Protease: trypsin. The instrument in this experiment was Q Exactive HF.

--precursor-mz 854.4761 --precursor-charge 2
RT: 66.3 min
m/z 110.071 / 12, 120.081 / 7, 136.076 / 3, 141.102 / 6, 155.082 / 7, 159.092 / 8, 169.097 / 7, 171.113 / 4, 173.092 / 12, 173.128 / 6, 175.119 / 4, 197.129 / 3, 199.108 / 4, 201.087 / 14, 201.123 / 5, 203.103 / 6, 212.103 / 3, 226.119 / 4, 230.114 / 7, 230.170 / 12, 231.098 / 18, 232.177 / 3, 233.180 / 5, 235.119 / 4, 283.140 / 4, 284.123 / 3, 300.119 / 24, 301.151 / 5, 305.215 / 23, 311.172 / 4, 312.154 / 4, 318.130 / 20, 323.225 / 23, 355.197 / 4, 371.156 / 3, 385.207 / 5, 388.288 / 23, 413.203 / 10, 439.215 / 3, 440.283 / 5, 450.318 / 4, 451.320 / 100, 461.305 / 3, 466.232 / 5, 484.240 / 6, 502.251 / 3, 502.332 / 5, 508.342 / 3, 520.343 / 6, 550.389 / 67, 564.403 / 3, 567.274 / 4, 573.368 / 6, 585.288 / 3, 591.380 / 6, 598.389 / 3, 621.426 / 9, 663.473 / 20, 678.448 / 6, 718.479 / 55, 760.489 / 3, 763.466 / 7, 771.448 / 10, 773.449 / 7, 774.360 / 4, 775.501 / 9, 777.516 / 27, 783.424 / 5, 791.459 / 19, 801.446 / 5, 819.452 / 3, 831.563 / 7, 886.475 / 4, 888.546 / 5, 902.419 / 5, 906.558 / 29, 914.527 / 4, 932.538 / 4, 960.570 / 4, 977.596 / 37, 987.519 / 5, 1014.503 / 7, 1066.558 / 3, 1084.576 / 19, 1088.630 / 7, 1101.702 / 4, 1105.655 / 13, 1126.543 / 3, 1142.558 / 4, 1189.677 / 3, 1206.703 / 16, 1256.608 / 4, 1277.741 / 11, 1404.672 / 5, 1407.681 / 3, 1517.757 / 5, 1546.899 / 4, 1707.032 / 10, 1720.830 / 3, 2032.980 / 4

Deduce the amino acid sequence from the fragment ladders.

A neutral mass of 1706.938 Da follows from the precursor at m/z 854.4761 with charge 2+.

y ladder from the C-terminus, baseline water + proton = 19.018:
y1 451.320: +432.302 = K(+304.21)
y2 550.389: +99.069 = V
y3 663.473: +113.084 = L/I
y4 777.516: +114.043 = N
y5 906.558: +129.042 = E
y6 977.596: +71.038 = A
y7 1105.655: +128.059 = Q
y8 1206.703: +101.048 = T
y9 1277.741: +71.038 = A
Taking the last y ion from MH+ leaves 430.20 = an unassigned stretch

The b series goes from the N-terminus, and its starting value is a proton (1.007):
b2 231.098: +230.091 = a gap that could be E + T, or M + V
b3 318.130: +87.032 = S
b5 502.251: +184.121 = a gap that could be A + L/I

Between the cleavages of b 318.130 and y 1277.741, by the precursor mass: 113.08 = L/I

From these steps alone: [230.091]SLATQAENLVK[TMTpro]. Leu and Ile weigh the same, so both are written L.

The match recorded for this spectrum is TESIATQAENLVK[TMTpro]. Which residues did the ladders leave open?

230.091: TE, 230.090 by calculation
Its calculated mass is 1706.938 Da, and the precursor gives 1706.938.

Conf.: 99%
Fragment ions:
- 451.320: y(1)
- 550.389: y(2)
- 663.473: y(3)
- 777.516: y(4)
- 906.558: y(5)
- 977.596: y(6)
- 1105.655: y(7)
- 1206.703: y(8)
- 1277.741: y(9)
- 231.098: b(2)
- 318.130: b(3)
- 502.251: b(5)
- 760.489: y(4)-NH3
- 888.546: y(5)-H2O
- 960.570: y(6)-NH3
- 1088.630: y(7)-NH3
- 1189.677: y(8)-NH3
- 300.119: b(3)-H2O
- 413.203: b(4)-H2O
- 484.240: b(5)-H2O
- 585.288: b(6)-H2O
- 203.103: a(2)
- 155.082: internal AT-H2O
- 173.092: internal AT
- 173.128: internal SI-CO
- 201.087: internal AE
- 201.123: internal SI
- 212.103: internal TQ-H2O
- 230.114: internal TQ
- 283.140: internal ATQ-H2O
- 301.151: internal ATQ
- 305.215: tag ion